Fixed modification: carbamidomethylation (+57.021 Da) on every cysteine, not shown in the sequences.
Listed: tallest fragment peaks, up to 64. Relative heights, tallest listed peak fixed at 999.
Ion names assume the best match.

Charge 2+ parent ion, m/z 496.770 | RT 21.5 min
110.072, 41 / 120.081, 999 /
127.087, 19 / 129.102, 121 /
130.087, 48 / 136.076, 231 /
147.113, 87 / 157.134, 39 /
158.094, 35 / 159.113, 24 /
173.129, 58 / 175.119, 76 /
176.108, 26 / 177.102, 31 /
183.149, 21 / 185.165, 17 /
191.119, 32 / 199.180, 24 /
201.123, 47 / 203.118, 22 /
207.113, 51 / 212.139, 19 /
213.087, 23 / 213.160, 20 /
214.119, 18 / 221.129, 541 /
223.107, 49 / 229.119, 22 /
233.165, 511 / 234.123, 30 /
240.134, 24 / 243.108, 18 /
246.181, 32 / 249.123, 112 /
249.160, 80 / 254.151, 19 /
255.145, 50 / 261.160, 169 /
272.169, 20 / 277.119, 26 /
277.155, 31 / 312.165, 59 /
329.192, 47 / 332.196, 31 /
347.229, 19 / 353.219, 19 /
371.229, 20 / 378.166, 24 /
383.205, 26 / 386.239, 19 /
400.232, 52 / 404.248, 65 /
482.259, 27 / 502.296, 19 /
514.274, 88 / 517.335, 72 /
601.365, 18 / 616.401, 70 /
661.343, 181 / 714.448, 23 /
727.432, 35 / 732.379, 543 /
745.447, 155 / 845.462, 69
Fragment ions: 175.119 (y1+); 272.169 (y2+); 329.192 (y3+); 400.232 (y4+); 514.274 (y5+); 661.343 (y6+); 732.379 (y7+); 845.462 (y8+); 261.160 (b2+); 332.196 (b3+); 158.094 (y1-NH3+); 255.145 (y2-NH3+); 312.165 (y3-NH3+); 383.205 (y4-NH3+); 249.123 (y5-NH3++); 233.165 (a2+); 243.108 (internal NAG); 120.081 (imm(F))
Possible peptides:
  FLAFNAGPR 50%
  FIAFNAGPR 50%
Observed mass: 991.525 Da

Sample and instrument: Peptides were generated by digestion with trypsin. Spectra from Q Exactive.